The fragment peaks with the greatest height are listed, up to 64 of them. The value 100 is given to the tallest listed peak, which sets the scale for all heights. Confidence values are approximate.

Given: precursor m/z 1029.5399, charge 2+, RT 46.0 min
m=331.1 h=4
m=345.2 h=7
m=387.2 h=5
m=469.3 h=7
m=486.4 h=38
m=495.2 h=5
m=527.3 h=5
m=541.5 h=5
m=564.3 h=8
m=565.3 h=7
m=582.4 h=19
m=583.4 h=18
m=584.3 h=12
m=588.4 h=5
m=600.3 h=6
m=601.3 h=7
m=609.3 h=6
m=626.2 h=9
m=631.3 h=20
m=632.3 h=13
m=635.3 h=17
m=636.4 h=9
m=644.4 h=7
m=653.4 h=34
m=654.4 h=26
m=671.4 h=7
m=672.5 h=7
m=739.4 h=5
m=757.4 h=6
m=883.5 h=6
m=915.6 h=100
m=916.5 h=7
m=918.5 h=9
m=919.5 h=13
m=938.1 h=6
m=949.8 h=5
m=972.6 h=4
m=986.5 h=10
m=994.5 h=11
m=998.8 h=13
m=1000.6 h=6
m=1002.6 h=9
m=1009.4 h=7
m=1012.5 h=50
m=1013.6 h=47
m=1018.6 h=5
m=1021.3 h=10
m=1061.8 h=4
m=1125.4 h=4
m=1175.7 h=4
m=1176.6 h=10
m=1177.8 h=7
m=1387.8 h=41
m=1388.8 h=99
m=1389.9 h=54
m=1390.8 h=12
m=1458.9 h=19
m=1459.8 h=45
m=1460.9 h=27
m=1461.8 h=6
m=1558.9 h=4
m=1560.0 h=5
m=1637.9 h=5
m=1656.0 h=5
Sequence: LAGTGTVAPDGTVSSIGGIQEK, fairly confident, 90%
Elemental formula: C87H148N24O33
Calculated mass: 2057.0641 Da
Explained intensity: 18%
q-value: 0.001
Fragment matches: 631.3 [y6] | 918.5 [y9] | 1175.7 [y12] | 588.4 [y12++] | 1387.8 [y14] | 1458.9 [y15] | 600.3 [b7] | 671.4 [b8] | 883.5 [b10] | 387.2 [y3-NH3] | 1000.6 [y10-NH3] | 582.4 [b7-H2O] | 653.4 [b8-H2O]

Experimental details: organism=Cutibacterium granulosum DSM 20700. Digested with trypsin. Fragmentation by CID; spectra measured on Orbitrap Fusion Lumos. Fragment masses are of low resolution, good to about 0.5 m/z.